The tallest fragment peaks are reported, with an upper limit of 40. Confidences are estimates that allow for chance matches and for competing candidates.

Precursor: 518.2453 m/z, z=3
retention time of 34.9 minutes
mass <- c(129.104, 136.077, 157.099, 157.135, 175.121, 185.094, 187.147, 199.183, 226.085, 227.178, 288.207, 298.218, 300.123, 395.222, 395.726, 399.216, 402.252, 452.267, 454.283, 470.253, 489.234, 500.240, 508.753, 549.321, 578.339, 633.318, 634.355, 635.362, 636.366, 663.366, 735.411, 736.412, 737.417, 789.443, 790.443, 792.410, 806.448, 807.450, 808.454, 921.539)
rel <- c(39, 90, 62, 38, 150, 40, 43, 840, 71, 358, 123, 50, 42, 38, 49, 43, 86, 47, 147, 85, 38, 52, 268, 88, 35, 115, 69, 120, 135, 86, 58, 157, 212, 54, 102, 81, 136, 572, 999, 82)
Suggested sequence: SPDMTSTSLYAHSR (probable)
Mods: none | Chemical formula: C64H101N19O24S | Monoisotopic mass: 1551.6988 Da | Error: +9.9 ppm | Explained intensity: 11% | Bond coverage: 7 of 13 | Residues the ladder does not order: M4-L9, H12-S13
Fragment annotation:
- 136.077: immonium Y
- 157.099: a2
- 175.121: y1
- 185.094: b2
- 300.123: b3
- 399.216: y3
- 470.253: y4
- 489.234: y13+++
- 633.318: y5
Probably mixed in: IIATGTTSIR (2+), giving b2 227.178, y2 288.207, b3 298.218, y6 634.355, y7 735.411, y8 806.448

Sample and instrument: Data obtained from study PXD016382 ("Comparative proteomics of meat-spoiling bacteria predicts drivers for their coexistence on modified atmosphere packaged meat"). The sample: material: bacterial cells; medium: meat simulation medium; time: exponential growth phase. Peptides were produced with trypsin as the protease. Fragmentation by HCD; spectra measured on Q Exactive HF-X.